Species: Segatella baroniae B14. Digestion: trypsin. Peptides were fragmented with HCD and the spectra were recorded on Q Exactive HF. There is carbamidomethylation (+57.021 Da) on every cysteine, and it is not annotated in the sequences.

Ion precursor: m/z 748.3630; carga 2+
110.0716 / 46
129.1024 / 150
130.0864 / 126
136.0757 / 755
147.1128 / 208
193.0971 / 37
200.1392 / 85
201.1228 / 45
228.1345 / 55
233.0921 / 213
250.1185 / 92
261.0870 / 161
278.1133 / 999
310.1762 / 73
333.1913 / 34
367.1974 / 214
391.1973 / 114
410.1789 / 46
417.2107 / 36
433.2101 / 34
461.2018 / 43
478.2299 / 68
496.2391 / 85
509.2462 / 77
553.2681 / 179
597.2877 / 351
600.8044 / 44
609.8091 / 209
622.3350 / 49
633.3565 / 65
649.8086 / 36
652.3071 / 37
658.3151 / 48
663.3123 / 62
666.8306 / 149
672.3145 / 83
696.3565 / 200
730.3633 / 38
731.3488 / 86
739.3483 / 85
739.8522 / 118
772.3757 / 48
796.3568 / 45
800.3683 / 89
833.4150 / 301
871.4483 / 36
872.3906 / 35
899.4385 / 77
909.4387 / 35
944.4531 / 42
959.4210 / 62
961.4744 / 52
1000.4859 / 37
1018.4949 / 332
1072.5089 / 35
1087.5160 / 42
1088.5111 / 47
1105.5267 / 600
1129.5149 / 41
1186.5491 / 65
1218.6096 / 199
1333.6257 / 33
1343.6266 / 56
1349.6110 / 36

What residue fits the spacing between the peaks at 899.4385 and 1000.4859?
The interval measures 101.0474 and matches threonine (T), residue mass 101.0477.

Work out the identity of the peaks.
y1 +K = 147.1128, y2 +Y = 310.1762, y3 +G = 367.1974, y4 +E = 496.2391, y5 +T = 597.2877, y6 +V = 696.3565, y7 +H = 833.4150, y7 2+ = 417.2107, y8 +Q = 961.4744, y9 +G = 1018.4949, y10 +S = 1105.5267, y10 2+ = 553.2681, y11 +L = 1218.6096, y11 2+ = 609.8091, y12 2+ +N = 666.8306, b2 +YN = 278.1133, b3 +L = 391.1973, b4 +S = 478.2299, b6 +GQ = 663.3123, b7 +H = 800.3683, b8 +V = 899.4385, b9 +T = 1000.4859, b11 +EG = 1186.5491, b12 +Y = 1349.6110, y1-H2O = 129.1024, y1-NH3 = 130.0864, y8-NH3 = 944.4531, y10-H2O = 1087.5160, y11-H2O 2+ = 600.8044, y12-NH3 2+ = 658.3151, b2-NH3 = 261.0870, b4-NH3 = 461.2018, a2 = 250.1185, a7 = 772.3757, parent-NH3 2+ = 739.8522, internal NL-CO = 200.1392, internal LS = 201.1228, internal NL = 228.1345, internal SGQH = 410.1789, immonium H = 110.0716, immonium Y = 136.0757, y10-H2O iso1 = 1088.5111

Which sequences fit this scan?
YNLSGQHVTEGYK [99%]

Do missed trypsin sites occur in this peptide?
The peptide contains none.

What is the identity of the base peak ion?
m/z 278.1133, ion b2, the first 2 residues (YN), charge 1+.

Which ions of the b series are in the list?
b2, b3, b4, b6, b7, b8, b9, b11 and b12.

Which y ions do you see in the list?
y1, y2, y3, y4, y5, y6, y7, y8, y9, y10, y11 and y12.